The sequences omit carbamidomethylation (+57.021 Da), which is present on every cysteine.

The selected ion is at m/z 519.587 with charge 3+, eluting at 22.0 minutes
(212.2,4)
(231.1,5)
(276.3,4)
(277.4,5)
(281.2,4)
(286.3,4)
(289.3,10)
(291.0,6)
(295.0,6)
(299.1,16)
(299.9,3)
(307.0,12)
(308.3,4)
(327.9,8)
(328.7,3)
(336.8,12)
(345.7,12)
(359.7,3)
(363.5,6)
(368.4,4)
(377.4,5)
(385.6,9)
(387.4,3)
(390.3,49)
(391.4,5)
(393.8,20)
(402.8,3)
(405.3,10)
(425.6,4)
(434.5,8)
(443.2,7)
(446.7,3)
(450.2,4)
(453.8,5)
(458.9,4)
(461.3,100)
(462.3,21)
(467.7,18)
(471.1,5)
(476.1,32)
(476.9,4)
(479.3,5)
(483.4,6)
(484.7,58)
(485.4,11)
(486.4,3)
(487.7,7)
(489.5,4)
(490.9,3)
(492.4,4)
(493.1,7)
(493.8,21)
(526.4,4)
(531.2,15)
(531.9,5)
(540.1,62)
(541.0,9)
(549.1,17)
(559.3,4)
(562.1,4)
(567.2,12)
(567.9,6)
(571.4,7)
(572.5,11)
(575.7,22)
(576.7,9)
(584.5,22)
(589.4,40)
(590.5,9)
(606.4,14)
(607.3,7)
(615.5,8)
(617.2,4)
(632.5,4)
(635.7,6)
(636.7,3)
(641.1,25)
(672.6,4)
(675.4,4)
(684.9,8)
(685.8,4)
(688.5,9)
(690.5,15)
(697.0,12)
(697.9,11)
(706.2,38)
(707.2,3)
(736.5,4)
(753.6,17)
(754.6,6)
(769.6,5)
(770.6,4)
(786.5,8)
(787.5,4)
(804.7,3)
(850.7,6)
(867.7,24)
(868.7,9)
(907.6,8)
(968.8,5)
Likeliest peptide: KFESNFNTQATNR
Confidence in the match: 99%
Alternative assignments: none close
PTMs: none | Formula: C66H101N21O23 | Monoisotopic mass: 1555.7379 Da | Backbone bonds with an ion: 10 of 12 | Source protein: Lysozyme C (LYZ, P00698) | Location: 51-63 | Species: Gallus gallus | Measured neutral mass: 1555.739 Da | Termini: one end was not made by the enzyme
Fragment matches: 461.3 [y4]; 540.1 [b9-H2O^2]; 484.7 [b8^2]; 390.3 [y3]; 589.4 [y5]; 476.1 [y8^2 or b8-H2O^2]; 867.7 [b7]; 584.5 [b10^2]; 462.3 [y4+i]; 753.6 [b6]; 549.1 [b9^2]; 690.5 [y6]; 606.4 [b5]; 345.7 [y6^2]; 405.3 [b3]; 289.3 [y2]; 868.7 [b7+i]; 590.5 [y5+i]; 607.3 [b5+i]; 754.6 [b6+i]; 391.4 [y3+i]; 492.4 [b4]; 276.3 [b2]

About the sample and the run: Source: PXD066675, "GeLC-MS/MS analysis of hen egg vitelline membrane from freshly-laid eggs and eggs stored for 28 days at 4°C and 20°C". Source species: Gallus gallus. Sample details: strain: Lohmann Tradition laying hens; material: egg vitelline membrane; time: 0 days (freshly laid); treatment: none (freshly laid). Protease used: trypsin. The data come from LTQ Orbitrap Velos. Fragment m/z values are accurate only to about 0.5.